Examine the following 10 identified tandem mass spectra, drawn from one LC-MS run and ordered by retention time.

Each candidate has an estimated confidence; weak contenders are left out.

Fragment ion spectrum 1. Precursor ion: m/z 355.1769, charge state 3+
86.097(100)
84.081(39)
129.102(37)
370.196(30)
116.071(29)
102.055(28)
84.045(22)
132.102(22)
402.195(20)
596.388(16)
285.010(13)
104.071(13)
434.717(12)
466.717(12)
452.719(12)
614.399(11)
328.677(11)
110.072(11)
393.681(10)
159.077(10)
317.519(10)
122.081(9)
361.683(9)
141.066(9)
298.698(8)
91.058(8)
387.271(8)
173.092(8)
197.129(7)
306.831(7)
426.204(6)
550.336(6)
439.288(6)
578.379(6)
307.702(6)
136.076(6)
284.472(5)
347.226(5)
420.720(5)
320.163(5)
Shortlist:
  KERANGM[Oxidation]EL (confidence 90%)
Theoretical neutral mass: 1062.5128 Da
Share of listed intensity explained: 45%
Protein: Transformer-2 protein homolog beta (TRA2B, P62995)
Peak identities: 84.05 -> immonium E-H2O | 84.08 -> immonium K-NH3 | 86.10 -> immonium L/I | 102.06 -> immonium E | 132.10 -> y1 | 320.16 -> b6-NH3++ | 328.68 -> b6++ | 393.68 -> b7-NH3++ | 402.20 -> b7++ | 466.72 -> b8++

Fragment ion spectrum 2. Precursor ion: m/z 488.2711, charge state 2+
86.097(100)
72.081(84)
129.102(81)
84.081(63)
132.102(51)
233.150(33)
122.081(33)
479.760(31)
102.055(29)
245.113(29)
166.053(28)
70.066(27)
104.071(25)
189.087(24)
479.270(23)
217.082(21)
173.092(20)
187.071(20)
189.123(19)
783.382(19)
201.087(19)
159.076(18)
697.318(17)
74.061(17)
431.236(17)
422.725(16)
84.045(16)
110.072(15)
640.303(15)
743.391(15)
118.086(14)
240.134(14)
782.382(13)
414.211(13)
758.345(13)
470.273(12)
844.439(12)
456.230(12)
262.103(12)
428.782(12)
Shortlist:
  KEKVEETL (confidence 90%)
Theoretical neutral mass: 974.5284 Da
Share of listed intensity explained: 49%
Protein: Probable ATP-dependent RNA helicase DDX49 (DDX49, Q9Y6V7)
Peak identities: 72.08 -> immonium V | 74.06 -> immonium T | 84.05 -> immonium E-H2O | 84.08 -> immonium K-NH3 | 86.10 -> immonium L/I | 102.06 -> immonium E | 132.10 -> y1 | 233.15 -> y2 | 240.13 -> b2-H2O | 414.21 -> b7-NH3++ | 422.73 -> b7++ | 479.27 -> precursor-H2O++ | 479.76 -> precursor-NH3++ | 743.39 -> b6 | 844.44 -> b7

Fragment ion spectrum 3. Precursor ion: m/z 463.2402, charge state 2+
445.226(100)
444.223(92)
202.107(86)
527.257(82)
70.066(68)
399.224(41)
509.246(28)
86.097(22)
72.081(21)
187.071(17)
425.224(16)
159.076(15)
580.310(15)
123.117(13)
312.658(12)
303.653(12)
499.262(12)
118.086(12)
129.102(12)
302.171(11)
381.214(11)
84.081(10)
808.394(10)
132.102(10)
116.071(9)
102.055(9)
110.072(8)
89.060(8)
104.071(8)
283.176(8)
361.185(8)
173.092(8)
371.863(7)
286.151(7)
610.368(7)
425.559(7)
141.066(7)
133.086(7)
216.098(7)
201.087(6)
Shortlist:
  REPGSPPSV (confidence 99%)
Theoretical neutral mass: 924.4665 Da
Share of listed intensity explained: 41%
Protein: Coiled-coil domain-containing protein 86 (CCDC86, Q9H6F5)
Peak identities: 70.07 -> immonium P | 72.08 -> immonium V | 102.06 -> immonium E | 118.09 -> y1 | 286.15 -> b2 | 302.17 -> y3 | 303.65 -> b6-H2O++ | 312.66 -> b6++ | 361.19 -> b7++ | 381.21 -> y4-H2O | 399.22 -> y4 | 499.26 -> a5 | 509.25 -> b5-H2O | 527.26 -> b5 | 808.39 -> b8

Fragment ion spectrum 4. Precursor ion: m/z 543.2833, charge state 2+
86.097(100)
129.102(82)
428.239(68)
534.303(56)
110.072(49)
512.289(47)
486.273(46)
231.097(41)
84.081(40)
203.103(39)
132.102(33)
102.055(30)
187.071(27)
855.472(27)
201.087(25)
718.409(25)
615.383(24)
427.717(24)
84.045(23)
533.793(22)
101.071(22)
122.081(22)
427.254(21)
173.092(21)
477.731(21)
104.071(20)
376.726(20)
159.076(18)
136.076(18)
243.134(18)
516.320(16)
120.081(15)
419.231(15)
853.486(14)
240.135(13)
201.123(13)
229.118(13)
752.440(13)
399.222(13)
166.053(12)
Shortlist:
  TEHSRITEL (confidence 90%)
Theoretical neutral mass: 1084.5513 Da
Share of listed intensity explained: 42%
Protein: tRNA (guanine(37)-N(1))-methyltransferase (TRMT5, Q32P41)
Peak identities: 84.05 -> immonium E-H2O | 86.10 -> immonium L/I | 102.06 -> immonium E | 110.07 -> immonium H | 132.10 -> y1 | 203.10 -> a2 | 231.10 -> b2 | 243.13 -> y2-H2O | 419.23 -> y7-H2O++ | 428.24 -> y7++ | 477.73 -> b8++ | 718.41 -> y6 | 855.47 -> y7

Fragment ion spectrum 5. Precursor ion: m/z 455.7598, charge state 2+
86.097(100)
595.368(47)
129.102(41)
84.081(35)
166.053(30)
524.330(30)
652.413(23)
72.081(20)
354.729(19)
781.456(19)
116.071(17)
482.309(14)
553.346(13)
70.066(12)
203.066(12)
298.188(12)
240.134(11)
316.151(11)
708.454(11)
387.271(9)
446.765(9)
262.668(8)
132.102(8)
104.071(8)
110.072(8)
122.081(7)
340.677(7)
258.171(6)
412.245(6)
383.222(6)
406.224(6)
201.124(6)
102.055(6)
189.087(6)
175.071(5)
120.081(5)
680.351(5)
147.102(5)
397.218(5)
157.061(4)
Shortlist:
  SDIAHRIV (confidence 99%)
Theoretical neutral mass: 909.5032 Da
Share of listed intensity explained: 51%
Protein: Fructose-bisphosphate aldolase A (ALDOA, P04075)
Peak identities: 72.08 -> immonium V | 86.10 -> immonium L/I | 110.07 -> immonium H | 175.07 -> a2 | 203.07 -> b2 | 262.67 -> y4++ | 298.19 -> y5++ | 316.15 -> b3 | 340.68 -> b6++ | 354.73 -> y6++ | 387.27 -> y3 | 397.22 -> b7++ | 412.25 -> y7++ | 524.33 -> y4 | 595.37 -> y5 | 680.35 -> b6 | 708.45 -> y6
Probable second peptide in the scan: KEVAPPRL, charge 2, m/z 455.28; its peaks: 132.10 -> y1 | 482.31 -> y4 | 553.35 -> y5 | 652.41 -> y6 | 781.46 -> y7

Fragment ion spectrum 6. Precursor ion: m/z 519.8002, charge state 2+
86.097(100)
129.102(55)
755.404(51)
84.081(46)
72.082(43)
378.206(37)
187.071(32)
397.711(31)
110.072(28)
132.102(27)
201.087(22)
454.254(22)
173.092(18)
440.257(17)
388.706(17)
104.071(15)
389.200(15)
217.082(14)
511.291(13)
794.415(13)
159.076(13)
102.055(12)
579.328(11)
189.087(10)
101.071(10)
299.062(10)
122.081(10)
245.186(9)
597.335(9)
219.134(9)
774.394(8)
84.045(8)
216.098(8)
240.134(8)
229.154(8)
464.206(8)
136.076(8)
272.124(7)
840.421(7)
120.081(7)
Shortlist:
  KEAIHSQLL (confidence 99%)
Theoretical neutral mass: 1037.5869 Da
Share of listed intensity explained: 48%
Protein: Prefoldin subunit 1 (PFDN1, O60925)
Peak identities: 84.05 -> immonium E-H2O | 84.08 -> immonium K-NH3 | 86.10 -> immonium L/I | 101.07 -> immonium Q | 102.06 -> immonium E | 110.07 -> immonium H | 132.10 -> y1 | 240.13 -> b2-H2O | 245.19 -> y2 | 388.71 -> b7-H2O++ | 389.20 -> b7-NH3++ | 397.71 -> b7++ | 454.25 -> b8++ | 511.29 -> precursor-NH3++ | 579.33 -> b5 | 597.34 -> y5 | 794.42 -> b7

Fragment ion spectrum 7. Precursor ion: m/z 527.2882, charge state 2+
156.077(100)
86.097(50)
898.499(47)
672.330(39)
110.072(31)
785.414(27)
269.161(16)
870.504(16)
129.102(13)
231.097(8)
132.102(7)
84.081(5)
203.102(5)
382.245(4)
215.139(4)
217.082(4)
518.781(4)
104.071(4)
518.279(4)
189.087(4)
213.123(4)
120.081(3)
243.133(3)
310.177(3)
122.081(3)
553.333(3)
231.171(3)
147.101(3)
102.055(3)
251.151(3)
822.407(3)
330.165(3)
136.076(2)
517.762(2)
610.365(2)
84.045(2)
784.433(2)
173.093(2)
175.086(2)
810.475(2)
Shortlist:
  REASIDILH (confidence 99%)
Theoretical neutral mass: 1052.5615 Da
Share of listed intensity explained: 77%
Protein: 26S proteasome non-ATPase regulatory subunit 11 (PSMD11, O00231)
Peak identities: 84.05 -> immonium E-H2O | 86.10 -> immonium L/I | 102.06 -> immonium E | 110.07 -> immonium H | 156.08 -> y1 | 251.15 -> y2-H2O | 269.16 -> y2 | 382.25 -> y3 | 518.28 -> precursor-H2O++ | 518.78 -> precursor-H2O++ 13C | 672.33 -> b6 | 785.41 -> b7 | 870.50 -> a8 | 898.50 -> b8

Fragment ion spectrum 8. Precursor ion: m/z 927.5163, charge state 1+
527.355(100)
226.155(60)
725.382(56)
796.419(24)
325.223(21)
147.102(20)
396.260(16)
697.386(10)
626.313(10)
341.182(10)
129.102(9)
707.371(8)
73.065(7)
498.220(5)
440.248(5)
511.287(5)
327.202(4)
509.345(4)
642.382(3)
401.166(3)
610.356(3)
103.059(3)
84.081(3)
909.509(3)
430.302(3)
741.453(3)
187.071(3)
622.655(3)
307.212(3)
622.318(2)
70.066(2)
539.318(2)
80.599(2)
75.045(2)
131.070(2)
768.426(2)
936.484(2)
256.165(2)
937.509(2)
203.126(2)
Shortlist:
  GEVDPKVAL (confidence 99%)
Theoretical neutral mass: 926.5073 Da
Share of listed intensity explained: 82%
Protein: NADH dehydrogenase [ubiquinone] 1 beta subcomplex subunit 7 (NDUFB7, P17568)
Peak identities: 70.07 -> immonium P | 84.08 -> immonium K-NH3 | 187.07 -> b2 | 226.16 -> internal PK | 325.22 -> internal PKV | 341.18 -> internal DPK | 396.26 -> internal PKVA | 401.17 -> b4 | 430.30 -> y4 | 440.25 -> internal VDPK | 498.22 -> b5 | 527.36 -> y5 | 626.31 -> b6 | 642.38 -> y6 | 697.39 -> a7 | 707.37 -> b7-H2O | 725.38 -> b7 | 741.45 -> y7 | 768.43 -> a8 | 796.42 -> b8 | 909.51 -> precursor-H2O

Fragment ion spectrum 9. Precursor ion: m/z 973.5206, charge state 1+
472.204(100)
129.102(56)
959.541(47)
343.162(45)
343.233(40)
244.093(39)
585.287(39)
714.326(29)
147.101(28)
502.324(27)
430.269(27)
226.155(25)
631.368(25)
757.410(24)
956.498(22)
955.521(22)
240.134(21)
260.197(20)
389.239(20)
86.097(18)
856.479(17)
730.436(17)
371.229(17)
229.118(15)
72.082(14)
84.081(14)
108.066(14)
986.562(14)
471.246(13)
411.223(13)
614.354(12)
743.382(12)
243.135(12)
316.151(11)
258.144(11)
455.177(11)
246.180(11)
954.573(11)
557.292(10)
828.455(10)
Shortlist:
  NEVEIEKL (confidence 99%)
Theoretical neutral mass: 972.5128 Da
Share of listed intensity explained: 58%
Protein: Structural maintenance of chromosomes protein 1A (SMC1A, Q14683)
Peak identities: 72.08 -> immonium V | 84.08 -> immonium K-NH3 | 86.10 -> immonium L/I | 229.12 -> internal EV | 240.13 -> internal EK-H2O | 243.14 -> internal EI | 244.09 -> b2 | 258.14 -> internal EK | 260.20 -> y2 | 343.16 -> b3 | 371.23 -> y3-H2O | 389.24 -> y3 | 455.18 -> b4-NH3 | 471.25 -> internal EVEI | 472.20 -> b4 | 502.32 -> y4 | 557.29 -> a5 | 585.29 -> b5 | 631.37 -> y5 | 714.33 -> b6 | 730.44 -> y6 | 956.50 -> precursor-NH3

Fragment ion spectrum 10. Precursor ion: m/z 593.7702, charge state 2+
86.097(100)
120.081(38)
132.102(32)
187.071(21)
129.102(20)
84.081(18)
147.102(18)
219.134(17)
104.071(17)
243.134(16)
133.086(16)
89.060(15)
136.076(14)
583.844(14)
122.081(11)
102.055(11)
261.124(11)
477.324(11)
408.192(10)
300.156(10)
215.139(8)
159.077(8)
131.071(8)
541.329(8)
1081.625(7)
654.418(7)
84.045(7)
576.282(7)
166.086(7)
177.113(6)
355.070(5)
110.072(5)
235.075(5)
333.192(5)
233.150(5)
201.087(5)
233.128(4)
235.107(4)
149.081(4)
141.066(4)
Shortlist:
  GEIEASSM[Oxidation]FSL (confidence 90%)
Theoretical neutral mass: 1185.5224 Da
Share of listed intensity explained: 52%
Protein: Integrin alpha-L (ITGAL, P20701)
Peak identities: 84.05 -> immonium E-H2O | 86.10 -> immonium L/I | 102.06 -> immonium E | 120.08 -> immonium F | 132.10 -> y1 | 159.08 -> a2 | 187.07 -> b2 | 201.09 -> internal EA | 215.14 -> internal EI-CO | 219.13 -> y2 | 235.08 -> internal SM[Oxidation] | 235.11 -> internal FS | 243.13 -> internal EI | 300.16 -> b3

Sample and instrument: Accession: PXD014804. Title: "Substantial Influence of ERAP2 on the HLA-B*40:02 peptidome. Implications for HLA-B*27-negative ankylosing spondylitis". Source species: Homo sapiens. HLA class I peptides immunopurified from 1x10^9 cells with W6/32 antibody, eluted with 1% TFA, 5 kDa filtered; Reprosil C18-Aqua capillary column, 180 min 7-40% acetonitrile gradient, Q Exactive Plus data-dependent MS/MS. Conditions of this sample: strain: HMy2.C1R transfected with HLA-B*40:02; material: B lymphoblastoid cells; extract: HLA class I-bound peptides (W6/32 immunoaffinity, acid elution). Sample preparation did not include digestion with a protease. Method used for fragmentation: HCD.